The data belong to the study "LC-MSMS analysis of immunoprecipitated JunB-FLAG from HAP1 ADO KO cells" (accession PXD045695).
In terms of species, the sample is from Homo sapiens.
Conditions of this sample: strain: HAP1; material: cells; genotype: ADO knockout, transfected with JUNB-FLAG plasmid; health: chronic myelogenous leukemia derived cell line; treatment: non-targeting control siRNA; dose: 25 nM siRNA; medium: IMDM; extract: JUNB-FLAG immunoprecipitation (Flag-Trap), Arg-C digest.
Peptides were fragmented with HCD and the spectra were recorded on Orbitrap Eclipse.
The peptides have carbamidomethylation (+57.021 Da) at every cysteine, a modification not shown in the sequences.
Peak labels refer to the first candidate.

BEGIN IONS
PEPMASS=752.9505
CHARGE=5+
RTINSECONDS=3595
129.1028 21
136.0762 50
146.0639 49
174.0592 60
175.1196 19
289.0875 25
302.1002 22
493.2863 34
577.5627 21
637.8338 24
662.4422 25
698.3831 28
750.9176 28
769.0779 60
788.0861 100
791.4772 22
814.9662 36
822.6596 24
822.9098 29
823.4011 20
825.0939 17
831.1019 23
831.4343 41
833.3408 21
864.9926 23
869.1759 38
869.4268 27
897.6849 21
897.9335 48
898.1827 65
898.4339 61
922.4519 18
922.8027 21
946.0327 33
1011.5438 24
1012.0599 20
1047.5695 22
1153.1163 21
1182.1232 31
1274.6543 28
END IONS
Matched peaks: y1 +R 175.1196, y5 662.4422, y6 +E 791.4772, y8(2+) +GH 493.2863, y11 +SSD 1274.6543, y11(2+) 637.8338, y13(2+) +LI 750.9176, y14(2+) +K 814.9662, y16(2+) +YV 946.0327, y17(2+) +M 1011.5438, y18(3+) +A 698.3831, y20(2+) +PD 1153.1163, y20(3+) 769.0779, y21(3+) +G 788.0861, y22(3+) +E 831.1019, y25(3+) +GGC 922.4519, b1 +[Acetyl]-M 174.0592, b2 +D 289.0875, b7 833.3408, a1 146.0639, int(DGE) 302.1002, Y immonium 136.0762, y22(3+) iso1 831.4343
Call: [Acetyl]-MDGEEKTYGGCEGPDAMYVKLISSDGHEFIVKR
Assignment confidence: 0.99
Runners-up: none
Mods: acetylation on the N-terminus
Molecular formula: C162H250N42O55S3
Precursor mass error: -1.5 ppm
Matched intensity: 61%
Backbone bonds with an ion: 17 of 32
Protein match: Elongin-C (ELOC, Q15369)
Residues: 1-33